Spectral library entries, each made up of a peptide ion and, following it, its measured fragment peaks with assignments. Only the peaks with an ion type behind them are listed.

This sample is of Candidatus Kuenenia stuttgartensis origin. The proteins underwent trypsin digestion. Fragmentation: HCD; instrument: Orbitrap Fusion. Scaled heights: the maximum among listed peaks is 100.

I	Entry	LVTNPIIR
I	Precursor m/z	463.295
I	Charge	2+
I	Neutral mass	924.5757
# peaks
[175.120,9] (y1), [183.114,3] (int VT-H2O), [183.150,3] (int PI-CO), [185.166,52] (a2), [188.104,1] (int TN-CO), [198.089,1] (int TN-H2O), [201.125,1] (int VT), [211.145,3] (int PI), [213.161,15] (b2), [216.099,6] (int TN)
[249.675,7] (y4++), [271.178,3] (y2-NH3), [288.205,3] (y2), [296.198,1] (b3-H2O), [313.152,2] (int TNP), [314.209,2] (b3), [324.230,1] (int PII), [325.189,1] (int NPI), [397.750,2] (y7-H2O++), [398.241,2] (y7-NH3++)
[401.289,2] (y3), [426.237,2] (int TNPI), [454.292,1] (precursor-H2O++), [481.316,6] (y4-NH3), [498.343,42] (y4), [595.359,2] (y5-NH3), [612.386,16] (y5), [695.424,2] (y6-H2O), [696.406,2] (y6-NH3), [713.434,100] (y6)
[794.493,2] (y7-H2O), [812.504,11] (y7)
How sure: 0.99

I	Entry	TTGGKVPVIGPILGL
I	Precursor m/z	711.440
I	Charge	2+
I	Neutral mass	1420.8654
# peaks
[132.103,8] (y1), [171.114,15] (y2-H2O), [175.109,14] (a2), [189.124,12] (y2), [203.104,19] (b2), [268.167,23] (int IGP), [296.198,6] (int VPV), [302.209,19] (y3), [310.214,9] (int PVI), [324.230,8] (int PIL)
[381.251,20] (int IGPI), [445.243,12] (b5), [455.774,23] (b10++), [495.295,6] (b11-H2O++), [504.300,24] (b11++), [512.347,12] (y5), [526.301,10] (b6-H2O), [544.312,48] (b6), [560.843,9] (b12++), [569.369,12] (y6)
[577.375,9] (int PVIGPI), [682.453,6] (y7), [740.434,33] (b8), [853.518,68] (b9), [878.575,9] (y9), [910.540,100] (b10), [1120.678,32] (b12), [1219.781,7] (y13)
How sure: 0.99

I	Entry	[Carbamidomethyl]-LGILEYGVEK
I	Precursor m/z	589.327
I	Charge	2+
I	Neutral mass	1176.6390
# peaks
[129.103,4] (y1-H2O), [130.087,2] (y1-NH3), [136.077,1] (immonium Y), [143.119,100] (a1), [147.114,5] (y1), [199.182,2] (int IL-CO), [200.141,13] (a2), [201.125,1] (int VE-CO), [215.140,1] (int LE-CO), [227.177,2] (int IL)
[228.136,66] (b2), [229.120,1] (int VE), [243.135,4] (int LE), [258.146,7] (y2-H2O), [276.157,9] (y2), [284.199,1] (int GIL), [286.142,2] (int GVE), [313.225,3] (a3), [320.162,2] (int YGV), [341.220,13] (b3)
[350.137,2] (int EYG), [356.220,1] (int ILE), [375.226,4] (y3), [406.200,1] (int LEY), [413.242,2] (int GILE), [432.248,15] (y4), [449.206,5] (int EYGV), [454.305,2] (b4), [463.221,4] (int LEYG), [577.302,1] (y5-H2O)
[583.349,2] (b5), [595.312,30] (y5), [706.345,6] (y6-H2O), [724.356,30] (y6), [819.431,1] (y7-H2O), [837.440,62] (y7), [950.525,28] (y8), [989.536,1] (y9-H2O), [1007.547,57] (y9)
How sure: 0.85